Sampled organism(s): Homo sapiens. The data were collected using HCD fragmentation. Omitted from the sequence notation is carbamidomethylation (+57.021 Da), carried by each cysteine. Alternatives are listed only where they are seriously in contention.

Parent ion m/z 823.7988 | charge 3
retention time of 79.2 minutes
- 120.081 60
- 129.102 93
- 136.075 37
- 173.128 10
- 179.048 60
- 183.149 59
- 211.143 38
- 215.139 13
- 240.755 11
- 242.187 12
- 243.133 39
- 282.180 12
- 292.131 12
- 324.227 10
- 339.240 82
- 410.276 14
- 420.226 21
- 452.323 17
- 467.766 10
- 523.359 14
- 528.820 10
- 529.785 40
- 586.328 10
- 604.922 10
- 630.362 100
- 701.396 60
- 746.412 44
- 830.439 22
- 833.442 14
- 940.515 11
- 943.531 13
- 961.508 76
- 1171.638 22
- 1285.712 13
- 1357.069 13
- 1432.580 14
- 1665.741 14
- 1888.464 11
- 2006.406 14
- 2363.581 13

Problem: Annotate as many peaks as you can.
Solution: 179.048 (y1) | 292.131 (y2) | 420.226 (y3) | 630.362 (y5) | 701.396 (y6) | 830.439 (y7) | 943.531 (y8) | 746.412 (b6) | 833.442 (b7) | 961.508 (b8) | 529.785 (b9++) | 1171.638 (b10) | 586.328 (b10++) | 183.149 (internal PI-CO) | 211.143 (internal PI) | 215.139 (internal EI-CO) | 242.187 (internal LK) | 243.133 (internal EI) | 282.180 (internal APL) | 324.227 (internal PIL) | 339.240 (internal PLK) | 410.276 (internal APLK) | 452.323 (internal PLKI) | 120.081 (immonium F)

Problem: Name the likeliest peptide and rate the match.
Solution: SREIFLSQPILLELEAPLKIC
Posterior probability: 0.99

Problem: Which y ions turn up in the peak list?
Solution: y1, y2, y3, y5, y6, y7 and y8.